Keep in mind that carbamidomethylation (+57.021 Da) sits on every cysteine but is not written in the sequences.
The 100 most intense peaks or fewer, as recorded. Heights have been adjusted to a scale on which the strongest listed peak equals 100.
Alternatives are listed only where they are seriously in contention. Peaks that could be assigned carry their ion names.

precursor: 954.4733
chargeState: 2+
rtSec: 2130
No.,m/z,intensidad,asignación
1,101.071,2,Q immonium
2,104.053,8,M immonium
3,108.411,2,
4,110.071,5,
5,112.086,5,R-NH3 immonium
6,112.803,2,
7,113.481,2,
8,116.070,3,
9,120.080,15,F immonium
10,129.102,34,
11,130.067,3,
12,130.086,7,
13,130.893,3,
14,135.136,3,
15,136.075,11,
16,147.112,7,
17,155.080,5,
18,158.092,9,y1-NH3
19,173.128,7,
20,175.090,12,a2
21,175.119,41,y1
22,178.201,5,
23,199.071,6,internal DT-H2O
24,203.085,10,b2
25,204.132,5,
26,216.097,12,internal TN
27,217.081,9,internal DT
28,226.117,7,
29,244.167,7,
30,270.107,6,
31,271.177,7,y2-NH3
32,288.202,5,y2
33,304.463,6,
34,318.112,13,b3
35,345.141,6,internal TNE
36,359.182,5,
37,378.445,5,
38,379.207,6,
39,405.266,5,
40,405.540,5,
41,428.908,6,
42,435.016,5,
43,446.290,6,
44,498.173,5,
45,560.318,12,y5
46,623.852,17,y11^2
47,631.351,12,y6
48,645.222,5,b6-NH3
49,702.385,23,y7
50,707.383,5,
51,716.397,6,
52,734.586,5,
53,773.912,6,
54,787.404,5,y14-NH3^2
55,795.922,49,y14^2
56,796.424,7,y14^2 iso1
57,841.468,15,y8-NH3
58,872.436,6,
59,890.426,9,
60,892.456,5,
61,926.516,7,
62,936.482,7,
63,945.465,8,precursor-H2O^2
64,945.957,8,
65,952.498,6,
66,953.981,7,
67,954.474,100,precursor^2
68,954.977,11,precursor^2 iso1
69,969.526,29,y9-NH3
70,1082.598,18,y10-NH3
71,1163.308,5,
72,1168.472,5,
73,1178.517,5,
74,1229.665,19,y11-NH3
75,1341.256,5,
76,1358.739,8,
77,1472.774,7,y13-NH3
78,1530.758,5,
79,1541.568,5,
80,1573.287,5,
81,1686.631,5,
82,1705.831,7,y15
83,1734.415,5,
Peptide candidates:
1. MADTNEFIQRAAGQSLR - 99%
PTMs: none
Molecular formula: C79H130N26O27S
Intensity explained: 62%
Bonds covered: 8 of 16
Precursor neutral mass: 1906.932 Da
Order not fixed by the main ion series: M1-A2, T4-E6, F7-R10, G13-S15

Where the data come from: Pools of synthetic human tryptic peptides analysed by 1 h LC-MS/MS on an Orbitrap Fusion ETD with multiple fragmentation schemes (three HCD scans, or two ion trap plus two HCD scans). The sample: run type: standard. Note that fragmentation was by HCD. Source: synthetic peptides.